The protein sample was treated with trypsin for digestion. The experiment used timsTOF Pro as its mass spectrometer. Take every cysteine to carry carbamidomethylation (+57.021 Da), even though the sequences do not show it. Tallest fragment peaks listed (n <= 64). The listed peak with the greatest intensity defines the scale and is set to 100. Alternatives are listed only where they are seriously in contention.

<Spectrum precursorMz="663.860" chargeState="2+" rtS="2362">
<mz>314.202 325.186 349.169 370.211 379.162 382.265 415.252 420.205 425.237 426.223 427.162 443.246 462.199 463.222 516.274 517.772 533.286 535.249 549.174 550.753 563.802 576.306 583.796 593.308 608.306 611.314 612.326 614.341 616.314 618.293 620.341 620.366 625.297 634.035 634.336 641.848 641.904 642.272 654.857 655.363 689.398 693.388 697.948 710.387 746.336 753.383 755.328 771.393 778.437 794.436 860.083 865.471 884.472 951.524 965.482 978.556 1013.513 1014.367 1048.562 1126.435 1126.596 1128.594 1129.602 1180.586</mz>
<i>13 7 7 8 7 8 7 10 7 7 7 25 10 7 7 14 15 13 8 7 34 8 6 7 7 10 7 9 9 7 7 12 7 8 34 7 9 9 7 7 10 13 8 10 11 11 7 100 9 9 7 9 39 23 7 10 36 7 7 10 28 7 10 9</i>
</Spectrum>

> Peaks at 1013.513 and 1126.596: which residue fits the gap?
Between the peaks lies a gap of 113.083, matching leucine or isoleucine (L/I), for which the residue mass is 113.084.

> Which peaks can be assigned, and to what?
y7 771.39; y8 884.47; y9 1013.51; y10²⁺ 563.80; y6 634.34; y10 1126.60; b4 443.25; y5 533.29; b3 314.20; b6 693.39; y7-H2O 753.38; b9 978.56; y4 420.21; b7 794.44; y6-H2O 616.31; prec-H2O²⁺ M+1 655.36; y11²⁺ 620.34; prec-H2O²⁺ 654.86; b4-H2O 425.24; y3 349.17; a4 415.25

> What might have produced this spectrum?
SLLELHTLASDK (0.99)

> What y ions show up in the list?
y3, y4, y5, y6, y7, y8, y9, y10 and y11.

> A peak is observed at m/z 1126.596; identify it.
The peak at m/z 1126.596 comes from y10, that is, the last 10 residues (LELHTLASDK), charge 1+.

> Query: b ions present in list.
b3, b4, b6, b7 and b9.